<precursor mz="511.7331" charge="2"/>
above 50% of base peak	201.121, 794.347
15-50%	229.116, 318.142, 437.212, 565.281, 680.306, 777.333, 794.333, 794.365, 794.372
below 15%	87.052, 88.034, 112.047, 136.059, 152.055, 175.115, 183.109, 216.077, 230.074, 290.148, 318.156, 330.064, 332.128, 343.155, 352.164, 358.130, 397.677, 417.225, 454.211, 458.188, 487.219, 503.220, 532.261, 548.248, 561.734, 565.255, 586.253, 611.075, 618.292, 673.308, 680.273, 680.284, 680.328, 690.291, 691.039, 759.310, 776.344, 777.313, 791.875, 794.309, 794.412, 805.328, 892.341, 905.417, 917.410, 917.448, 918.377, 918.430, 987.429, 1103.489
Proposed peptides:
- DLNDQFDR (0.99)
Molecular formula: C42H63N13O17; Precursor mass error: +5.0 ppm; Explained intensity: 50%; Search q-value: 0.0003; Protein match: Cyclopropane-fatty-acyl-phospholipid synthase (cfa, P0A9H7); Residues: 224-231; Precursor neutral mass: 1021.452 Da; Stretches of unproven order: D7-R8
Peaks accounted for:
201.121	a2+
229.116	b2+
290.148	y2+
343.155	b3+
397.677	y6++
437.212	y3+
454.211	y7++
458.188	b4+
503.220	precursor-NH3++
548.248	y4-NH3+
565.281	y4+
586.253	b5+
680.306	y5+
776.344	y6-H2O+
777.313	y6-NH3+
794.347	y6+

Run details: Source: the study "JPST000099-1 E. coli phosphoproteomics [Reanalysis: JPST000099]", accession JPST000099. The analysed material came from Escherichia coli. Conditions of this sample: extract: phosphopeptide enrichment. The peptides result from digestion with trypsin. MS instrument: TripleTOF 5600.